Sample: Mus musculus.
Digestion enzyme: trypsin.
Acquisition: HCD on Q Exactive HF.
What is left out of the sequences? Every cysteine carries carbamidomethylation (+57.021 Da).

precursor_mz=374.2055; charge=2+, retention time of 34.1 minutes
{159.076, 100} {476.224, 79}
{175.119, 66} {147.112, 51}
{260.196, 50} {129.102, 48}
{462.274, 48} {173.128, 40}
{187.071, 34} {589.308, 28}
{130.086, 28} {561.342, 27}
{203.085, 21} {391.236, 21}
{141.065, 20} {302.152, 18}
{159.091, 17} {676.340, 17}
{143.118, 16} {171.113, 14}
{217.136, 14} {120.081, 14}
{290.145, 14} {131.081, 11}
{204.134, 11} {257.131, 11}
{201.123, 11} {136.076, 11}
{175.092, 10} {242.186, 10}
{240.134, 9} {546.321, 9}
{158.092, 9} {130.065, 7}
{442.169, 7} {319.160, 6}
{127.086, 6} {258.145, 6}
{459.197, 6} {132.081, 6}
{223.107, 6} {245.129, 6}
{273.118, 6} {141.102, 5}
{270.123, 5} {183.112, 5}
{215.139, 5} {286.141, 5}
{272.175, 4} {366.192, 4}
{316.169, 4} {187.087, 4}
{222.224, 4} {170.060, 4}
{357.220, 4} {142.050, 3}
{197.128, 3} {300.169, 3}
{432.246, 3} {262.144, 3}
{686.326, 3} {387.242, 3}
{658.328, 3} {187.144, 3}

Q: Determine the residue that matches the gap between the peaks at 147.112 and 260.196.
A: The difference is 113.084, which corresponds to leucine or isoleucine (L/I), residue mass 113.084.

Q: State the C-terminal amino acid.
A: K, that is, lysine.

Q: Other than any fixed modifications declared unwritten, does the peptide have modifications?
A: Negative.

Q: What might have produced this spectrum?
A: DAVAMLK
Conf.: secure

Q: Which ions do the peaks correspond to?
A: 159.076 (a2) | 147.112 (y1) | 260.196 (y2) | 129.102 (y1-H2O) | 462.274 (y4) | 187.071 (b2) | 130.086 (y1-NH3) | 561.342 (y5) | 391.236 (y3) | 302.152 (int VAM) | 242.186 (y2-H2O) | 258.145 (a3) | 286.141 (b3) | 316.169 (int AML)

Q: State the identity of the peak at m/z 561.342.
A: The signal at m/z 561.342 is annotated y5: the last 5 residues (VAMLK), charge 1+.

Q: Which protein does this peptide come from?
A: Lysine-specific demethylase 3A (Kdm3a, Q6PCM1), residues 1308 to 1314.

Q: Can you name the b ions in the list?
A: b2 and b3.